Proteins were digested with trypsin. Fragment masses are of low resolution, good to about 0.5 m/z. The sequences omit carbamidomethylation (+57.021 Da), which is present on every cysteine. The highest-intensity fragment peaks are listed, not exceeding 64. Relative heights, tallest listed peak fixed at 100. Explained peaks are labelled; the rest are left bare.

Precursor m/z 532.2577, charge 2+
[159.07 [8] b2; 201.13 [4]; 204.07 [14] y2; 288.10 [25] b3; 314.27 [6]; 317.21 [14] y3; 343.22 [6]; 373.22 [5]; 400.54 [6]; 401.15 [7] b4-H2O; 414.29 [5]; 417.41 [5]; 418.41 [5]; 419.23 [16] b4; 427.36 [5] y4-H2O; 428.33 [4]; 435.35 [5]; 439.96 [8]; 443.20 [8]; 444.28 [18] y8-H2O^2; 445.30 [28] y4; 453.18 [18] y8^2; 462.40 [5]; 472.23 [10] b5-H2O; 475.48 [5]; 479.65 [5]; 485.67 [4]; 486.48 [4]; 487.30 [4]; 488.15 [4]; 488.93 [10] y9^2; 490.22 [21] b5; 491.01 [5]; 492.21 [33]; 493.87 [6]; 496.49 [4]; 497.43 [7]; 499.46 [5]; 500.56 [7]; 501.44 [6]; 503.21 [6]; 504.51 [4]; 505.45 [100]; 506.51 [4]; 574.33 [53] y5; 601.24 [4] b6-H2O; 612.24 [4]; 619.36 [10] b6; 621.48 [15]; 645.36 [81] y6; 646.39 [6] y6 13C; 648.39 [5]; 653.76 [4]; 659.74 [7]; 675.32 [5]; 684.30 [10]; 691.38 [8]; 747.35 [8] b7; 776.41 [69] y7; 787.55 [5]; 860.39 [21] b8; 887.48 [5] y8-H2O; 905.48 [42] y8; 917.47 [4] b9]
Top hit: SAEMAEQLGK (secure)
Molecular formula: C43H74N12O17S
Error: -0.7 ppm
Intensity explained: 58%
Precursor neutral mass: 1062.501 Da
Residues whose order the peaks leave open: none